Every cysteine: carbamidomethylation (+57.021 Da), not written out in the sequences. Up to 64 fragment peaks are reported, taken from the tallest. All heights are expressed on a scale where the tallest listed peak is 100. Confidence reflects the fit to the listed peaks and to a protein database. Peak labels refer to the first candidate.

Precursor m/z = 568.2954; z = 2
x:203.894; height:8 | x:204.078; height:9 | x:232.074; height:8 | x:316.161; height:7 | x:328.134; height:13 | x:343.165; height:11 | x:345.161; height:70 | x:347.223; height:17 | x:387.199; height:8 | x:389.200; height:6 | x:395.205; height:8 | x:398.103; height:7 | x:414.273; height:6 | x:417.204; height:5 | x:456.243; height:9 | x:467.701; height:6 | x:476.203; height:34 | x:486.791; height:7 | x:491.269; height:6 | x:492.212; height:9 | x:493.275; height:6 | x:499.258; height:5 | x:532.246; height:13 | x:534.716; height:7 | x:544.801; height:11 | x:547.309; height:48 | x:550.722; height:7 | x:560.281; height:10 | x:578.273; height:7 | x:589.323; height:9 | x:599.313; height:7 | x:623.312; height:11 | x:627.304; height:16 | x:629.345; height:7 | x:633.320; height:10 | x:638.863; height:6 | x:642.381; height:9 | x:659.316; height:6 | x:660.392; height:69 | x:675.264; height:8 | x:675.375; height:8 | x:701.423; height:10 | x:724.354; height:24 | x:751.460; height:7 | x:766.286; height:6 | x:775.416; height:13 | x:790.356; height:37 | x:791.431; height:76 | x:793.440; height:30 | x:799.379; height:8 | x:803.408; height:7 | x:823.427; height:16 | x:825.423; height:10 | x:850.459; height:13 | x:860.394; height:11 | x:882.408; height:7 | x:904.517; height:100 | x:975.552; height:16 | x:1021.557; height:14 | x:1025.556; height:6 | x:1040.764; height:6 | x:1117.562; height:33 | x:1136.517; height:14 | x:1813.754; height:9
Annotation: 547.309 y5; 660.392 y6 +I; 791.431 y7 +M; 904.517 y8 +L; 975.552 y9 +A; 232.074 b2 +CA; 345.161 b3 +L; 476.203 b4 +M; 642.381 y6-H2O; 204.078 a2
Match: CALMIAESLK
Assignment confidence: 99%
Formula: C48H86N12O15S2; Monoisotopic mass: 1134.5777 Da; Precursor error: -1.3 ppm; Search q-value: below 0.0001; Measured neutral mass: 1134.576 Da; Residues the ladder does not order: A6-K10

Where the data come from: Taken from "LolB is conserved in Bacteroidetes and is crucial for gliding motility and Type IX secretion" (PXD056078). Derived from Flavobacterium johnsoniae. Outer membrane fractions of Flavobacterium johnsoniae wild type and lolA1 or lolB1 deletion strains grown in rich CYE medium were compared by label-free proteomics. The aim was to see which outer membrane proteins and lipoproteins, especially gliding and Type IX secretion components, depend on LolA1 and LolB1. Peptides were produced with trypsin as the protease. The mass spectrometer was timsTOF Pro.